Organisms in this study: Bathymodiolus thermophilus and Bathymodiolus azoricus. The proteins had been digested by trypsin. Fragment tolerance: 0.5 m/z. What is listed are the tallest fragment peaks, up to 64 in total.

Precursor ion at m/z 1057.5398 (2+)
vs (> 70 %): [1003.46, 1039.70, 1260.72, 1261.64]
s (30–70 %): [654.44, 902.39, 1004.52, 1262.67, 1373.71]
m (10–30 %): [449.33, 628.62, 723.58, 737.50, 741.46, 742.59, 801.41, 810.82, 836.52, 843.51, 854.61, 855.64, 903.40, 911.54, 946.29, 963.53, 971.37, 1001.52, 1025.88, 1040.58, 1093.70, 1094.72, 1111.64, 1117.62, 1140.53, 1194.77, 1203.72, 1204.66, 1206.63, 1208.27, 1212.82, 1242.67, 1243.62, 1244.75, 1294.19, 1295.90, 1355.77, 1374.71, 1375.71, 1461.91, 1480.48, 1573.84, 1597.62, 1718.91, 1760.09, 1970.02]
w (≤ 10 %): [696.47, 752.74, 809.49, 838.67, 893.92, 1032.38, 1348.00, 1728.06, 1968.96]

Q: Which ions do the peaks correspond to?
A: 654.44 -> y(5); 801.41 -> y(6) +M(+15.99); 902.39 -> y(7) +T; 1003.46 -> y(8) +T; 1203.72 -> y(10) +SL; 1260.72 -> y(11) +G; 1373.71 -> y(12) +L; 1573.84 -> y(14) +SL; 741.46 -> b(8); 854.61 -> b(9) +L; 911.54 -> b(10) +G; 1111.64 -> b(12) +SL; 1212.82 -> b(13) +T; 1242.67 -> y(11)-H2O; 723.58 -> b(8)-H2O; 836.52 -> b(9)-H2O; 1093.70 -> b(12)-H2O; 1194.77 -> b(13)-H2O; 855.64 -> b(9) isotope; 903.40 -> y(7) isotope; 1004.52 -> y(8) isotope; 1094.72 -> b(12)-H2O isotope; 1204.66 -> y(10) isotope; 1261.64 -> y(11) isotope; 1374.71 -> y(12) isotope

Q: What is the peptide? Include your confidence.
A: GLLAGESLLGSLTTM(+15.99)EQSYK
Probability correct: 99%

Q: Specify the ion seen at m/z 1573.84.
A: The peak at m/z 1573.84 is y(14): the last 14 residues (SLLGSLTTMEQSYK), charge 1+.

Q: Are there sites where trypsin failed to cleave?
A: No, none.